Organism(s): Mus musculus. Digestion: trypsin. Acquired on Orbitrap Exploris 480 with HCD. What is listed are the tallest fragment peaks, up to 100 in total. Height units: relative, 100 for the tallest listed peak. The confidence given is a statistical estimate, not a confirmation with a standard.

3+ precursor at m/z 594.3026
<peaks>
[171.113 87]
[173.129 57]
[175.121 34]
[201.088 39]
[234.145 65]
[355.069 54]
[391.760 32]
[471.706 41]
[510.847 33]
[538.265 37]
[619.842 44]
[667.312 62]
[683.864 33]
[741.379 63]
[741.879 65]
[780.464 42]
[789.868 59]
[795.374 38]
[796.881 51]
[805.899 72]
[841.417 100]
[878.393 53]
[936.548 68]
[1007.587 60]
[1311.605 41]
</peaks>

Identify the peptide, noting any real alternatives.
VAEDETEAGVKFTGLSK (confidence 0.99)

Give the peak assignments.
234.145 [y2], 780.464 [y7], 936.548 [y9], 1007.587 [y10], 683.864 [y13(2+)], 741.379 [y14(2+)], 805.899 [y15(2+)], 841.417 [y16(2+)], 171.113 [b2], 201.088 [internal AE], 741.879 [y14(2+) isotope]

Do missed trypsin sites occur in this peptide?
Cleavage was missed after K11, for a total of 1.

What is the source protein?
Amino acid transporter heavy chain SLC3A2 (Slc3a2, P10852), residues 43 to 59.